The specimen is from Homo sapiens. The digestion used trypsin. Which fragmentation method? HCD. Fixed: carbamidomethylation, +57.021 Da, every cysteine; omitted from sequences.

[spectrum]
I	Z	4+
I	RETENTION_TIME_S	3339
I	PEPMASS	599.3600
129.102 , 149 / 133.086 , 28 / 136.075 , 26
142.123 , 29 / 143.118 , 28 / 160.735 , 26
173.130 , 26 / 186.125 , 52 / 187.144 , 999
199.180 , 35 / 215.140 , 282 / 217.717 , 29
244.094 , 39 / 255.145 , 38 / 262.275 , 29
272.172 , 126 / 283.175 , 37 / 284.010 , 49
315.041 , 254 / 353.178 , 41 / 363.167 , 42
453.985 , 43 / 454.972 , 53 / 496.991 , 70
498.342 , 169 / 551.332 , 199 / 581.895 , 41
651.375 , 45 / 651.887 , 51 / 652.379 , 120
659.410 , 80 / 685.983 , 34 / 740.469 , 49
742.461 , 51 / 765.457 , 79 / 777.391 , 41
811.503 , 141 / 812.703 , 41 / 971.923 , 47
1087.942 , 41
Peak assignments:
- a2+, 187.144
- b2+, 215.140
- y4+, 498.342
- y7+, 811.503
- y2+, 272.172
- GK internal, 186.125
- y6+, 740.469
- GAYA internal, 363.167
- y2-NH3+, 255.145
- PGK internal, 283.175
- Y immonium, 136.075
Proposed peptide: TIPGKQQ(+0.98)LLIGAYAKALEIIPR [50%] / TIPGKQ(+0.98)QLLIGAYAKALEIIPR [40%]
Source protein: T-complex protein 1 subunit eta (CCT7, Q99832); Protein positions: 426-447; Protein's organism: Homo sapiens; Neutral mass: 2393.411 Da